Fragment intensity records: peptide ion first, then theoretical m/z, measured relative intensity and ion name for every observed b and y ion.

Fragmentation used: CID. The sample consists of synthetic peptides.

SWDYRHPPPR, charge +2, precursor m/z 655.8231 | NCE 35
461.754,100 [y7++]
466.277,28 [y4]
603.336,17 [y5]
845.369,15 [b6]
708.310,11 [b5]
612.307,6 [y9++]
519.267,5 [y8++]
1136.527,4 [b9]
471.714,4 [b7++]
380.222,3 [y6++]
369.224,3 [y3]
520.241,3 [b8++]
272.172,3 [y2]
389.146,2 [b3]
942.422,2 [b7]
274.119,2 [b2]
568.767,2 [b9++]
552.209,1 [b4]
423.188,1 [b6++]
302.172,1 [y5++]
1037.528,1 [y8]
1039.474,1 [b8]
759.437,1 [y6]

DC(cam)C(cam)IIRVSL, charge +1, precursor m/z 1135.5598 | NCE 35
1020.533,100 [y8]
818.365,7 [b6]
1004.465,6 [b8]
860.502,3 [y7]
436.096,2 [b3]
917.433,2 [b7]
662.264,2 [b5]
549.180,2 [b4]
700.472,1 [y6]
587.388,1 [y5]
474.303,1 [y4]
318.202,1 [y3]

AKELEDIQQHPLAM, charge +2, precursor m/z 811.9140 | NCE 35
737.388,100 [b13++]
1192.596,53 [b10]
701.870,51 [b12++]
431.232,25 [y4]
1052.519,23 [y9]
799.420,20 [b7]
937.492,19 [y8]
686.336,16 [b6]
1055.537,14 [b9]
1181.562,13 [y10]
696.350,12 [y6]
1423.689,11 [y12]
571.309,10 [b5]
1294.646,10 [y11]
927.478,10 [b8]
568.291,9 [y5]
824.408,7 [y7]
596.801,7 [b10++]
645.328,6 [b11++]
442.266,4 [b4]
776.395,4 [y13++]
329.182,4 [b3]
528.272,2 [b9++]
469.250,1 [y8++]
712.348,1 [y12++]
334.180,1 [y3]
400.213,1 [b7++]
464.243,1 [b8++]
1402.733,1 [b12]
1289.648,1 [b11]
1473.770,1 [b13]
412.708,1 [y7++]

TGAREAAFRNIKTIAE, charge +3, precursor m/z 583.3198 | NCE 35
765.431,100 [b14++]
658.365,75 [b12++]
800.950,45 [b15++]
594.318,31 [b11++]
708.889,18 [b13++]
219.098,15 [y2]
537.776,13 [b10++]
515.257,11 [b5]
480.754,11 [b9++]
617.351,10 [y11++]
561.324,9 [y5]
472.780,8 [y8++]
960.501,5 [b9]
657.331,4 [b7]
788.451,4 [y7]
546.314,3 [y9++]
386.215,2 [b4]
433.229,2 [y4]
804.400,2 [b8]
332.182,2 [y3]
674.408,2 [y6]
681.872,1 [y12++]
944.552,1 [y8]
795.442,1 [y14++]
394.729,1 [y7++]
230.114,1 [b3]
1187.628,1 [b11]
1074.544,1 [b10]
258.132,1 [b5++]
293.651,1 [b6++]
402.704,1 [b8++]
329.169,1 [b7++]
1091.621,1 [y9]
193.611,1 [b4++]

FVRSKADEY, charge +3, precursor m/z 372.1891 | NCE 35
467.243,100 [b8++]
182.081,38 [y1]
402.722,24 [b7++]
403.245,24 [b3]
484.246,17 [y8++]
434.712,10 [y7++]
345.208,8 [b6++]
247.144,6 [b2]
426.151,4 [y3]
309.690,2 [b5++]
490.277,1 [b4]
311.124,1 [y2]
497.188,1 [y4]
202.126,1 [b3++]
689.409,1 [b6]
618.372,1 [b5]
804.436,1 [b7]
313.145,1 [y5++]
712.315,1 [y6]
625.283,1 [y5]

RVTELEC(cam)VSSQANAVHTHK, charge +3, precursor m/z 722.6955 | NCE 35
639.831,100 [y12++]
773.370,79 [b14++]
680.830,69 [b12++]
987.493,66 [b8]
692.384,59 [y6]
877.464,53 [y8]
806.427,48 [y7]
522.278,45 [y4]
888.424,44 [b7]
590.297,43 [y11++]
621.347,37 [y5]
486.267,35 [b4]
599.351,35 [b5]
728.394,32 [b6]
581.282,27 [b10++]
1074.525,26 [b9]
645.311,23 [b11++]
1092.554,21 [y10]
537.766,20 [b9++]
1179.587,20 [y11]
385.219,20 [y3]
784.368,19 [y14++]
1005.489,18 [y18++]
1005.522,18 [y9]
941.957,16 [b17++]
494.250,14 [b8++]
1161.557,14 [b10]
444.716,12 [b7++]
284.172,12 [y2]
439.236,10 [y8++]
503.265,10 [y9++]
1289.615,9 [b11]
357.224,9 [b3]
364.701,8 [b6++]
822.904,7 [b15++]
403.717,6 [y7++]
1360.653,6 [b12]
840.910,6 [y15++]
256.177,5 [b2]
1278.655,4 [y12]
1644.801,4 [b15]
300.179,3 [b5++]
311.177,2 [y5++]
1474.695,1 [b13]
1545.733,1 [b14]
1438.686,1 [y13]

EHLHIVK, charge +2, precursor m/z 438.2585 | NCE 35
609.408,100 [y5]
496.324,85 [y4]
373.737,61 [y6++]
729.404,56 [b6]
267.109,30 [b2]
380.193,28 [b3]
359.265,28 [y3]
147.113,27 [y1]
246.181,23 [y2]
630.336,16 [b5]
365.206,9 [b6++]
517.252,8 [b4]
315.672,2 [b5++]
259.130,1 [b4++]
746.467,1 [y6]

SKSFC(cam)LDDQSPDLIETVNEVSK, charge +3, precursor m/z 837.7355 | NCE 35
905.457,100 [y8]
776.415,43 [y7]
1018.542,38 [y9]
747.332,34 [b13++]
1168.494,33 [b10]
803.875,31 [b14++]
672.356,31 [y12++]
868.396,30 [b15++]
576.299,25 [y5]
1139.531,25 [b20++]
675.367,24 [y6]
918.920,21 [b16++]
715.872,15 [y13++]
1081.462,15 [b9]
968.454,14 [b17++]
1183.047,12 [b21++]
1131.626,12 [y10]
1089.997,11 [b19++]
690.790,11 [b12++]
1343.705,11 [y12]
723.349,10 [b6]
953.403,10 [b8]
1025.475,8 [b18++]
779.902,7 [y14++]
894.929,7 [y16++]
1031.486,5 [y18++]
951.471,5 [y17++]
610.265,4 [b5]
584.751,4 [b10++]
1493.658,3 [b13]
1246.652,3 [y11]
462.256,3 [y4]
541.235,3 [b9++]
333.213,3 [y3]
1430.737,3 [y13]
1380.574,2 [b12]
450.235,2 [b4]
1606.742,2 [b14]
509.774,2 [y9++]
633.277,2 [b11++]
566.316,2 [y10++]
1105.020,1 [y19++]
453.232,1 [y8++]
303.166,1 [b3]
1212.584,1 [y21++]
477.205,1 [b8++]
838.376,1 [b7]
1265.547,1 [b11]
234.145,1 [y2]
362.178,1 [b6++]
288.653,1 [y5++]
338.187,1 [y6++]
388.711,1 [y7++]
1558.796,1 [y14]
1735.784,1 [b15]
1935.900,1 [b17]
1673.823,1 [y15]
1788.850,1 [y16]
1901.934,1 [y17]